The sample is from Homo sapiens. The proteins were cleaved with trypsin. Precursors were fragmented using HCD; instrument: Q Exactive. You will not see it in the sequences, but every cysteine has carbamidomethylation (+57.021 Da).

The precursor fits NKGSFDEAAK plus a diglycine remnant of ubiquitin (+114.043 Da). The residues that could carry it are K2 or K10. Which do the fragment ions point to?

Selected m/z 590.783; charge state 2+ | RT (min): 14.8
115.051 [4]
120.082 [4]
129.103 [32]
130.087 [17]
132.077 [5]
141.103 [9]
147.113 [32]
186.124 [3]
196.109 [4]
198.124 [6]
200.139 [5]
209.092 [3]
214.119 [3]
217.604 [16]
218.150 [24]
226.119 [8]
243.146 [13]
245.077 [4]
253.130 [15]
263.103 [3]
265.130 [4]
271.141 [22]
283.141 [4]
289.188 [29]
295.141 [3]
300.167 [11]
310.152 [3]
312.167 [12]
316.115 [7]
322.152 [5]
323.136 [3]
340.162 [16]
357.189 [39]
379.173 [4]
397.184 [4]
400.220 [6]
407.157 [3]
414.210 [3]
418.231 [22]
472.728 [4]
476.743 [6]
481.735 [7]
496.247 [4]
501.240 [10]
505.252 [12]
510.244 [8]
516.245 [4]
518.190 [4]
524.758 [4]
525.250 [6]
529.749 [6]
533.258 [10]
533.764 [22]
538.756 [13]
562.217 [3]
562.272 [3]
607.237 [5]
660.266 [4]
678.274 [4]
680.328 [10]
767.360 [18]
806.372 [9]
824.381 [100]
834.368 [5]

The modification sits at K2, so the peptide is NK[GG]GSFDEAAK. Localization to K2 is in line with y1 at 147.113, b2 at 357.189 and y8 at 824.381; localization to K10 is not.

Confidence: confident
What each peak is: 120.082: Imm-F; 129.103: y1-H2O; 130.087: y1-NH3; 147.113: y1; 200.139: y2-H2O; 218.150: y2; 245.077: internal DE; 263.103: internal FD; 289.188: y3; 300.167: internal K[GG]G; 316.115: internal DEA; 340.162: b2-NH3; 357.189: b2; 397.184: b3-NH3; 400.220: y4-H2O; 407.157: internal GSFD; 414.210: b3; 418.231: y4; 501.240: b4; 524.758: y9-H2O 2+; 525.250: y9-NH3 2+; 533.258: y5; 533.764: y9 2+; 680.328: y6; 767.360: y7; 806.372: y8-H2O; 824.381: y8